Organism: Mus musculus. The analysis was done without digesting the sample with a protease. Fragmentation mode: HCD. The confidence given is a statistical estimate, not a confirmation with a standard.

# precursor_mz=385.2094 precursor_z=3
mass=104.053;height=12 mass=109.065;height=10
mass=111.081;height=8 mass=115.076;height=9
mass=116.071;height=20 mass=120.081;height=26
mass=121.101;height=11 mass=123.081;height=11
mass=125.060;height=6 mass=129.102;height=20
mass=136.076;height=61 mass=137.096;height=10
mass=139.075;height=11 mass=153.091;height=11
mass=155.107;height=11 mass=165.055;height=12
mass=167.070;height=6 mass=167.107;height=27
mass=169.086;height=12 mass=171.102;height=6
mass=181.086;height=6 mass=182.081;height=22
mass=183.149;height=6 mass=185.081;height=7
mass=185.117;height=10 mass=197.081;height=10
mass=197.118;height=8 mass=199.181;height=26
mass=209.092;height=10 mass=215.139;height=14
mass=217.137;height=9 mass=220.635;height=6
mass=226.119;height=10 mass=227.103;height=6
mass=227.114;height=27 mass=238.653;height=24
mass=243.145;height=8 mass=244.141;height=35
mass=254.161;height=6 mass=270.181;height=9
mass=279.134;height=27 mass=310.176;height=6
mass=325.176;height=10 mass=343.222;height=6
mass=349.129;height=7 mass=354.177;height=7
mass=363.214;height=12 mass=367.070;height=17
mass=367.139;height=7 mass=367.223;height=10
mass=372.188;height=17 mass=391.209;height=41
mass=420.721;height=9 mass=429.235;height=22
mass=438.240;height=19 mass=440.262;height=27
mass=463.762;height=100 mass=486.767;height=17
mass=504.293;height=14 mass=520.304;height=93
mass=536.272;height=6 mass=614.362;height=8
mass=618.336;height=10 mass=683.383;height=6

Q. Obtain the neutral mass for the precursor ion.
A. 1152.606 Da, i.e. (m/z − 1.00728) × 3.

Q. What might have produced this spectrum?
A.
#1 SRFLNKEPY: 90%

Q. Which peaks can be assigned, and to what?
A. imm. F 120.08; imm. Y 136.08; y1 182.08; b2-NH3 227.11; b2 244.14; y2 279.13; internal-NKE-H2O 354.18; a3 363.21; internal-NKE 372.19; b3 391.21; b7-H2O 2+ 429.24; b7 2+ 438.24; b8 2+ 486.77; b4 504.29; y4 536.27; b5 618.34

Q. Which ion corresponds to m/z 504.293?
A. The m/z 504.293 peak is b4, meaning the first 4 residues (SRFL), charge 1+.

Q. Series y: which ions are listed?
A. y1, y2 and y4.